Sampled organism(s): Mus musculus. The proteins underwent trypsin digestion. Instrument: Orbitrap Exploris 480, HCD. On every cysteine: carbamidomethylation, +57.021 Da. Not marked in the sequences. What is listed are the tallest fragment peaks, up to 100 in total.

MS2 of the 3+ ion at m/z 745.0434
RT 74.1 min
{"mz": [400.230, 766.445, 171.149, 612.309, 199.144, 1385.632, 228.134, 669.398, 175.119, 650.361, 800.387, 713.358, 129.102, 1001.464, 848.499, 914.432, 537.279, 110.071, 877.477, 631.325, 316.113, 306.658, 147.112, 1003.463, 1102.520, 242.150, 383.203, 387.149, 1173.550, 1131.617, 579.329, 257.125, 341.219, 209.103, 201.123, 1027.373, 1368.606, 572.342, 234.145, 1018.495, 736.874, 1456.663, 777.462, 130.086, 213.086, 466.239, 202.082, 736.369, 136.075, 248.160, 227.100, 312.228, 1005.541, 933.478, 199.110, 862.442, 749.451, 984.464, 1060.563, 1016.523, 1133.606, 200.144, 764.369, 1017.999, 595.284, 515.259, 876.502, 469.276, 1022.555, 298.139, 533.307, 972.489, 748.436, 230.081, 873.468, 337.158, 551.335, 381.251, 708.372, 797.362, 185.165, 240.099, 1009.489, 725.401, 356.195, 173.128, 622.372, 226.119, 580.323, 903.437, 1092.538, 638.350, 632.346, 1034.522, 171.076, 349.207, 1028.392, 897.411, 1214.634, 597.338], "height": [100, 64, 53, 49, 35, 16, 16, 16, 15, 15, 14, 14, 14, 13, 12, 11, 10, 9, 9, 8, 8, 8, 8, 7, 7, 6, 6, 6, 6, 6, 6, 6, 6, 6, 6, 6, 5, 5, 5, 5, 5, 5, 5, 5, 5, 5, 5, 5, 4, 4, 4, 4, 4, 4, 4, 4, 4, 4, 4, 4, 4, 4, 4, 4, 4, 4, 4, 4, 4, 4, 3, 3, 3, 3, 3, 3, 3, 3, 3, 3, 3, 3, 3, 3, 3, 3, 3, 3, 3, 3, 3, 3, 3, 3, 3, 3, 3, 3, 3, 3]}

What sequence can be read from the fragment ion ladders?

Since the precursor at m/z 745.0434 has charge 3+, its neutral mass is 2232.108 Da.

From a start of water plus a proton (19.018), the y ions read from the C-terminal end:
y1 175.119: +156.101 = R
y3 400.230: +225.111 = maybe P + Q; order not shown
y4 515.259: +115.029 = D
y5 612.309: +97.050 = P
y6 713.358: +101.049 = T
y7 800.387: +87.029 = S
y8 914.432: +114.045 = N
y9 1001.464: +87.032 = S
y10 1102.520: +101.056 = T
y11 1173.550: +71.030 = A
y13 1385.632: +212.082 = maybe D + P; order not shown
y14 1456.663: +71.031 = A
Last y -> MH+ (whole peptide): 776.45 = unidentified residues

From a start of one proton (1.007), the b ions read from the N-terminal end:
b2 199.144: +198.137 = tentatively V + V
b3 312.228: +113.084 = L/I
b(n) 777.462: +465.234 = unidentified residues
b(n) 848.499: +71.037 = A
b(n) 1131.617: +283.118 = maybe P + W; order not shown

What the steps support is {198.137}L{465.234}A{212.082}ATSNSTPD{225.111}R; they leave the rest open. L stands for leucine or isoleucine, which have the same mass.

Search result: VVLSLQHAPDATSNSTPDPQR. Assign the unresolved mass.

- VV: calculated 198.137, observed 198.137
- SLQH: calculated 465.234, observed 465.234
- PD: calculated 212.080, observed 212.082
- PQ: calculated 225.111, observed 225.111
Total: 2232.113 Da calculated, 2232.108 Da from the precursor.

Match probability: 99%
Peaks accounted for: 175.119: y1, 400.230: y3, 515.259: y4, 612.309: y5, 306.658: y5^2, 713.358: y6, 800.387: y7, 914.432: y8, 1001.464: y9, 1102.520: y10, 1173.550: y11, 1385.632: y13, 1456.663: y14, 797.362: y15^2, 1017.999: y19^2, 199.144: b2, 312.228: b3, 777.462: b7, 848.499: b8, 1131.617: b11, 383.203: y3-NH3, 595.284: y5-NH3, 897.411: y8-NH3, 1368.606: y13-NH3, 1009.489: y19-NH3^2, 381.251: b4-H2O, 708.372: b14-H2O^2, 171.149: a2, 173.128: internal-LS-CO, 199.110: internal-TP, 201.123: internal-LS, 202.082: internal-SN, 209.103: internal-HA, 213.086: internal-PD, 226.119: internal-PQ, 242.150: internal-LQ, 466.239: internal-SLQH, 110.071: imm. H, 1018.495: y19^2 isotope
Apparently also in the isolation window: INLQQQPPPLQSK, charge 2, m/z 745.92; its peaks: 147.112: y1, 228.134: b2, 234.145: y2, 341.219: b3, 469.276: b4, 572.342: y5, 597.338: b5, 766.445: y7, 1022.555: y9